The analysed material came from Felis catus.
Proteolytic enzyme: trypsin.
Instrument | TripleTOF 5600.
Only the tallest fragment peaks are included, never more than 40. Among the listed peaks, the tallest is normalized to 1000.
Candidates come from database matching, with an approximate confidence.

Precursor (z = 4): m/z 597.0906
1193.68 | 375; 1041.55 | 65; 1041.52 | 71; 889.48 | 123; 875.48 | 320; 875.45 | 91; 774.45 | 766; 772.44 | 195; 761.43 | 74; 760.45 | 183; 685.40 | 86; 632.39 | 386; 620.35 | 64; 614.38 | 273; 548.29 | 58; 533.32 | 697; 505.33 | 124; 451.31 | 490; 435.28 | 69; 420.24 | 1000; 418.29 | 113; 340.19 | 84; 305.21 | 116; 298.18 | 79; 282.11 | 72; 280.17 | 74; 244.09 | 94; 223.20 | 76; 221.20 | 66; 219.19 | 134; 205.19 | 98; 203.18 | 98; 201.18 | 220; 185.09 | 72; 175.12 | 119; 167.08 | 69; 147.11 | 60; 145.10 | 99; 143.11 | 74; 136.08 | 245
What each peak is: 451.31 y(1); 614.38 y(2); 685.40 y(3); 772.44 y(4); 420.24 b(1); 533.32 b(2); 632.39 b(3); 760.45 b(4); 875.48 b(5); 1041.55 b(7)-H2O; 505.33 a(2); 167.08 internal-PS-H2O; 185.09 internal-PS; 244.09 internal-QD; 136.08 Imm-Y; 305.21 cleaved tag
Putative peptide: (itraq8)-DLVQDPSLLGGTISAYK(itraq8) (99%)
PTMs: an iTRAQ 8-plex tag on the N-terminus and an iTRAQ 8-plex tag on K17 | Theoretical neutral mass: 2384.3412 Da | Mass error: -3.3 ppm | Share of listed intensity explained: 58% | Bond coverage: 9 of 16 | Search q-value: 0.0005 | From protein: MoaB/Mog domain-containing protein (GPHN, A0ABI8A6I7) | Position in protein: 41-57 | Species: Felis catus | Measured neutral mass: 2384.333 Da